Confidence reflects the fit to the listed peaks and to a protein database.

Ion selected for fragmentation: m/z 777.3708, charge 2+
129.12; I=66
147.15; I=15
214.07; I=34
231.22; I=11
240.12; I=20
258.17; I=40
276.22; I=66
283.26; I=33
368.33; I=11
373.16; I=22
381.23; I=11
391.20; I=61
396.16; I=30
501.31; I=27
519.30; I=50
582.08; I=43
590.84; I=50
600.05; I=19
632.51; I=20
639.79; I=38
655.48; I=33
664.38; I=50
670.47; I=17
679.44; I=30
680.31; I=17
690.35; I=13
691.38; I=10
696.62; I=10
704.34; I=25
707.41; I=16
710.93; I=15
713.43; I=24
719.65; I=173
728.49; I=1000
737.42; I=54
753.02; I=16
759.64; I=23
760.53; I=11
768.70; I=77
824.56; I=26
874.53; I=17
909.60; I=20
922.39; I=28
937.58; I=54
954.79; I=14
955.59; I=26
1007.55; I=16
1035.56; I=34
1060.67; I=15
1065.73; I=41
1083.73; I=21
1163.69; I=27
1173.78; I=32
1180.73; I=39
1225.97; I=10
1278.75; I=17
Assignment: QEVS[Phospho]RGGDLNLASK [high]; else GRRS[Phospho]SLPVTEDEK [very low]
Molecular formula: C60H105N20O26P
Share of listed intensity explained: 54%
Bonds covered: 4 of 13
Neutral mass: 1552.727 Da
Stretches of unproven order: V3-G6, G7-S13
Interpreted peaks, assuming the first: 129.12 y_1-H2O | 147.15 y_1 | 240.12 b_2-H2O | 258.17 b_2 | 655.48 b_13-H3PO4^2 | 664.38 y_13-H3PO4^2 | 713.43 y_13^2 | 719.65 b_6-H2O | 728.49 prec-H3PO4^2 | 737.42 b_6

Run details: Origin (species): Homo sapiens. Sample conditions: material: fresh frozen brain tissue; clinical group: glioblastoma multiforme. Spectra from Orbitrap Fusion Lumos. Fragment tolerance: 0.5 m/z.